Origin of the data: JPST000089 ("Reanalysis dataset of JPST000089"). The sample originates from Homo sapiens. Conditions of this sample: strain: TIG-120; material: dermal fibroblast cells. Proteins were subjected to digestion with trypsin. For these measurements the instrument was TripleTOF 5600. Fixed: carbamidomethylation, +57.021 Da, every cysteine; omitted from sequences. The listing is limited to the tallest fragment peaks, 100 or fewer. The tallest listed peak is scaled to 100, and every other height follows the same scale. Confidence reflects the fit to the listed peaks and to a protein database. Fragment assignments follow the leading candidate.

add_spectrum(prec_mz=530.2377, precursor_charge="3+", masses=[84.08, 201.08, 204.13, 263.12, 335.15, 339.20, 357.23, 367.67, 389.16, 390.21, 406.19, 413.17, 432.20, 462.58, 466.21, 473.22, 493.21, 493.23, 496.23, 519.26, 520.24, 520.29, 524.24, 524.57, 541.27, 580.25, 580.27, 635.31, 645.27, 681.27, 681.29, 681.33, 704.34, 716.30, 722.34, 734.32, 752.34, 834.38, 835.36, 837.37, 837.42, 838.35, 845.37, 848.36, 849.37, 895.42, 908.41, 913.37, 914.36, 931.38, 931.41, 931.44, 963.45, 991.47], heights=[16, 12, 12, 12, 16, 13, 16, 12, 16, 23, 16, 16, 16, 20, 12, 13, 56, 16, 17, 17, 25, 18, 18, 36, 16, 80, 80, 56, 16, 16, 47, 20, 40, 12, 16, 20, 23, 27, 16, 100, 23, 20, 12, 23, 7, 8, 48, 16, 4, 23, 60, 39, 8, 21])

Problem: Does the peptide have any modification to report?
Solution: No, none to report.

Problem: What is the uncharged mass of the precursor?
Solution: Using (m/z − 1.00728) × 3, the mass is 1587.691 Da.

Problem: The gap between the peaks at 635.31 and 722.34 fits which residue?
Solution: Spacing 87.03 -> serine (S), residue mass 87.03.

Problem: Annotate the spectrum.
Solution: 335.15 -> y2+, 367.67 -> y7-H2O++, 389.16 -> y3-NH3+, 406.19 -> y3+, 493.21 -> y4+, 496.23 -> b9-H2O++, 520.29 -> b4+, 524.24 -> precursor-H2O+++, 524.57 -> precursor-NH3+++, 580.25 -> y5+, 635.31 -> b5+, 681.29 -> y6+, 704.34 -> b6-H2O+, 722.34 -> b6+, 734.32 -> y7-H2O+, 752.34 -> y7+, 837.37 -> b7+, 908.41 -> b8+, 991.47 -> b9-H2O+

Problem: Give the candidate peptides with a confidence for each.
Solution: {"RVTYDSDATSSACR": "confident, 99%"}

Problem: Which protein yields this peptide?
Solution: Leptin receptor gene-related protein (LEPROT, O15243), residues 54 to 67.

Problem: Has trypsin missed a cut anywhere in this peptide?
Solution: Missed after R1; count 1.